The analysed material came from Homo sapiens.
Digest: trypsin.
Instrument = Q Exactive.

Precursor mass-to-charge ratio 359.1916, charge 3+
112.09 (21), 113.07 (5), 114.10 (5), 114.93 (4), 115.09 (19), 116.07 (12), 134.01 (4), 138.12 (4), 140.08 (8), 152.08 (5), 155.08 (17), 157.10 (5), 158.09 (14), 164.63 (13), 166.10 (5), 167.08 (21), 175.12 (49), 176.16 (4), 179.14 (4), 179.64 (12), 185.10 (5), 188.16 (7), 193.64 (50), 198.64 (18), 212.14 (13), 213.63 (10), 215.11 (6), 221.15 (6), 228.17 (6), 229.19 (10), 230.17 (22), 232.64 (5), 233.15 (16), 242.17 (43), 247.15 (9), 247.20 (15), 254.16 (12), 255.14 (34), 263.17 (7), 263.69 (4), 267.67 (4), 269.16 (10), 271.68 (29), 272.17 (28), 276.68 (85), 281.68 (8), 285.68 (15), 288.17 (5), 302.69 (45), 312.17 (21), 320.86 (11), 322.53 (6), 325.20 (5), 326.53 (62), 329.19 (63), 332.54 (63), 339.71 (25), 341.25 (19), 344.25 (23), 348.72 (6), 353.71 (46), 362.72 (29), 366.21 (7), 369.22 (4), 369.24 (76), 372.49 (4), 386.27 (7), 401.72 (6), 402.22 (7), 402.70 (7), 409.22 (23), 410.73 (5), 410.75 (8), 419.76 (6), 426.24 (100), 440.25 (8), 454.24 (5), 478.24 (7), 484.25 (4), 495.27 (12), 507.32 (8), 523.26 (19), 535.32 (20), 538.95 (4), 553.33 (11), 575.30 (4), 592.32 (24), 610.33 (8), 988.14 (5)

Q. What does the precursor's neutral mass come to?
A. (m/z − 1.00728) × 3 = 1074.553 Da.

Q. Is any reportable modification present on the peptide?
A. Yes. To be listed: a TMT 6/10/11-plex tag on the N-terminus and phosphorylation on S3.

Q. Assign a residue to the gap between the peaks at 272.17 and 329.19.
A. It works out to 57.02, which fits glycine (G) (residue mass 57.02).

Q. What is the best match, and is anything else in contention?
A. (+229.16)-RPS(+79.97)PGPR 0.99

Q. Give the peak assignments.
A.
112.09: Imm-R-NH3
155.08: int PG
158.09: y(1)-NH3
175.12: y(1)
193.64: b(1)^2+
213.63: y(4)^2+
230.17: cleaved tag
242.17: b(2)^2+
255.14: y(2)-NH3
272.17: y(2)
276.68: b(3)-H3PO4^2+
312.17: y(3)-NH3
325.20: b(4)-H3PO4^2+
326.53: precursor-H3PO4^3+
329.19: y(3)
353.71: b(5)-H3PO4^2+
386.27: b(1)
402.70: b(5)^2+
409.22: y(4)-NH3
426.24: y(4)
495.27: y(5)-H3PO4
592.32: y(6)-H3PO4

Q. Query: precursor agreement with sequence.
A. A theoretical m/z of 359.1919 puts the error at -0.8 ppm.

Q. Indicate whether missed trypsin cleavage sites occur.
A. There are none.

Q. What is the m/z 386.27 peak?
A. The annotation at m/z 386.27 is b(1), which stands for the first residue (R), charge 1+.

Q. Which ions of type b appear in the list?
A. b1, b2 and b5.